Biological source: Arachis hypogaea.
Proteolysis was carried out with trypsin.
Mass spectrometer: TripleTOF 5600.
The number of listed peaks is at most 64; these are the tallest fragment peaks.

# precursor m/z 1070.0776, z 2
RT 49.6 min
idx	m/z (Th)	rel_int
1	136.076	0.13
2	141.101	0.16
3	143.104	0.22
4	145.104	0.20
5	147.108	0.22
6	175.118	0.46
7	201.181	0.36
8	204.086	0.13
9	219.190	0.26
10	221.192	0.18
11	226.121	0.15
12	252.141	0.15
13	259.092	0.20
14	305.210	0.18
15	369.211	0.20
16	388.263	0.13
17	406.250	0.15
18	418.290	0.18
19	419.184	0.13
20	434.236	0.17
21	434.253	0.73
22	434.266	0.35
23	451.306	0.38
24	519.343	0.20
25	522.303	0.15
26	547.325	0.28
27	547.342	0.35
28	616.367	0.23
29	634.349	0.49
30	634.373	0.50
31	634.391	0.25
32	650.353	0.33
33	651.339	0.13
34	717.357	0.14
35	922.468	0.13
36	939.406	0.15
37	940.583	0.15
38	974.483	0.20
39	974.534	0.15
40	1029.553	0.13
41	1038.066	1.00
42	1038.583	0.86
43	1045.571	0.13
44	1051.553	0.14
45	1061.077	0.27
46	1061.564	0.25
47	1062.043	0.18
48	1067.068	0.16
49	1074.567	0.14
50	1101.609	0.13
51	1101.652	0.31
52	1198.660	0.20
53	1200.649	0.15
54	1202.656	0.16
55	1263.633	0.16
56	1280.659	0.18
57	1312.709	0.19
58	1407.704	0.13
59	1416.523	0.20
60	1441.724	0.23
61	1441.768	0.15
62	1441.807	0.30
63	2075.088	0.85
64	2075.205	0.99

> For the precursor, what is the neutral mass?
Evaluating 2 × (m/z − 1.00728) gives 2138.141 Da.

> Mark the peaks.
175.118 (y1+), 305.210 (tag ion), 434.253 (b1+), 519.343 (a2+), 522.303 (y4+), 547.342 (b2+), 616.367 (b3-H2O+), 634.373 (b3+), 650.353 (y5+), 1038.066 (precursor-CH4SO++), 1061.077 (precursor-H2O++), 1061.564 (precursor-NH3++), 1263.633 (b9+), 1280.659 (y11+), 1312.709 (b10-CH4SO+), 1441.768 (y13-CH4SO+)

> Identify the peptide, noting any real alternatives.
- (itraq8)-ELSPQDAAM(ox)LIQISFR	99%

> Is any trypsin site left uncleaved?
Missed cleavages: none.

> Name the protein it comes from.
BAG domain-containing protein (Ahy_B03g067376, A0A445A6Q1), residues 286 to 301; number of other genes with the same peptide: 1.